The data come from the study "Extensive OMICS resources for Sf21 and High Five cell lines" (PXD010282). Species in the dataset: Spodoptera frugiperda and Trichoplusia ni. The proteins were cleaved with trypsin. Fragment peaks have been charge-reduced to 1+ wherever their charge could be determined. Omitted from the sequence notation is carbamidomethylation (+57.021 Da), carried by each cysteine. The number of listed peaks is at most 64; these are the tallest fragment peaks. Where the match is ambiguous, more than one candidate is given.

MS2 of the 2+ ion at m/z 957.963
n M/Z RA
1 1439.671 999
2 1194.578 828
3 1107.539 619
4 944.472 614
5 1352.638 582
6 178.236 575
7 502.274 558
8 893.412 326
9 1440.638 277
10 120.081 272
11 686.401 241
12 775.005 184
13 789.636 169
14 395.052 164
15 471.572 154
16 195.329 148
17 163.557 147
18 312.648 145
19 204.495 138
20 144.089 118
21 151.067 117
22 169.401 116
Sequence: GLFSASGTSYEEAIAQQR
Match probability: 90%
Elemental formula: C82H127N23O30
Bonds covered: 7 of 17
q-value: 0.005
Termini: one end was not made by the enzyme
Residues whose order the peaks leave open: G1-A5, G7-T8, A13-I14, A15-R18
Annotation: y4 502.274; y6 686.401; y8 944.472; y9 1107.539; y10 1194.578; y12 1352.638; y13 1439.671; imm F 120.081